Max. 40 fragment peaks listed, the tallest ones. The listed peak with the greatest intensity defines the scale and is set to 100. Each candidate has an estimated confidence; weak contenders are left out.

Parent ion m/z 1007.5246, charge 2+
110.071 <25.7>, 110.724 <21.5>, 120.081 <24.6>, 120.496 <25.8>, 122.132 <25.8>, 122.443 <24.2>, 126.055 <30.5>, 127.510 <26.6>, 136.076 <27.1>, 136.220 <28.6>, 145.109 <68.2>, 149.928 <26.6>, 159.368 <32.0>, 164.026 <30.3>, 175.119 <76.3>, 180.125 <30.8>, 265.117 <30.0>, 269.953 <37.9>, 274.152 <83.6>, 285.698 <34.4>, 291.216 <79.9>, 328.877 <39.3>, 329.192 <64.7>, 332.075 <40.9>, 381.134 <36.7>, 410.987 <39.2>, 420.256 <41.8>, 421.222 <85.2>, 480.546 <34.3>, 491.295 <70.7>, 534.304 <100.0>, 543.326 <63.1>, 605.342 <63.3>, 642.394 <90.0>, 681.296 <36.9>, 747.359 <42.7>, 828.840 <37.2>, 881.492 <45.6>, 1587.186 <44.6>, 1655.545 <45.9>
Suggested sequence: [iTRAQ4plex]-EFLAEGQDVGSFVAEK[iTRAQ4plex]
Confidence: confident
Mods: an iTRAQ 4-plex tag on the N-terminus and an iTRAQ 4-plex tag on K16
Elemental formula: C85[13C]6H140N20[15N]2O29
Calculated monoisotopic mass: 2013.0299 Da
Matched intensity: 37%
Backbone bonds with an ion: 8 of 15
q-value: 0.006
Measured neutral mass: 2013.035 Da
Peak labels:
b(3) 534.304
b(2) 421.222
b(1) 274.152
y(1) 291.216
y(3) 491.295
tag ion 145.109
b(4) 605.342
y(7) 881.492
y(2) 420.256
F immonium 120.081

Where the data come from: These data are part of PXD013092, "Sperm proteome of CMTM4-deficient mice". The sample material stems from Mus musculus. Recorded for this sample: material: sperm; itraq mix: Cmtm4 knockout and wild type. Protease for the digest: trypsin. Tandem mass spectra were obtained on Q Exactive.